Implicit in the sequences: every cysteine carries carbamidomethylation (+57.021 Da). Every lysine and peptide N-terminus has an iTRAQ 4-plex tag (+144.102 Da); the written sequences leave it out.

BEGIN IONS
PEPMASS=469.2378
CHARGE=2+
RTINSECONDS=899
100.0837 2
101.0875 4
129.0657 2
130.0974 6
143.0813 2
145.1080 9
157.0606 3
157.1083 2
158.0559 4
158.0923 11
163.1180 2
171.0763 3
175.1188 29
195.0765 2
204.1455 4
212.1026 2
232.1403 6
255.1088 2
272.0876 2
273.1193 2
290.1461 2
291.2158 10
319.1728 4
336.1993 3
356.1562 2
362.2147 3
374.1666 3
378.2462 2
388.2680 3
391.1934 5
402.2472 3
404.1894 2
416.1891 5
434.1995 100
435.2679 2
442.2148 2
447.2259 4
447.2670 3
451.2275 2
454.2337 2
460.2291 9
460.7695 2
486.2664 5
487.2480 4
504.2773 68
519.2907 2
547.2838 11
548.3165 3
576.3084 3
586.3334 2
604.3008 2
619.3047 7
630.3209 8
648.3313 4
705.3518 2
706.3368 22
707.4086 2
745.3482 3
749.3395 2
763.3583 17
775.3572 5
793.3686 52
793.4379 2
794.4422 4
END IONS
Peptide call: SSDLTDR, secure, 99%
Formula: C34[13C]3H64N11[15N]O16
Error: -2.5 ppm
Matched intensity: 69%
Bond coverage: 6 of 6
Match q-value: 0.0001
Residues the ladder does not order: none
What each peak is: 434.1995: b3, 504.2773: y4, 175.1188: y1, 706.3368: y6, 763.3583: b6, 547.2838: b4, 158.0923: y1-NH3, 460.2291: precursor-H2O++, 145.1080: intact tag, 630.3209: b5-H2O, 619.3047: y5, 232.1403: b1, 416.1891: b3-H2O, 391.1934: y3, 486.2664: y4-H2O, 204.1455: a1, 319.1728: b2, 648.3313: b5, 487.2480: y4-NH3, 745.3482: b6-H2O, 374.1666: y3-NH3, 273.1193: y2-NH3, 290.1461: y2, 519.2907: a4, 157.1083: y1-H2O

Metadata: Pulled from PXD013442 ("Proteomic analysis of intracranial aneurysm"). The sample analysed here came from Homo sapiens. Experimental condition: material: brain vessel tissue; groups in itraq mix: control and three intracranial aneurysm subgroups (pooled). The sample was digested using trypsin. MS instrument: LTQ Orbitrap | fragmentation: HCD.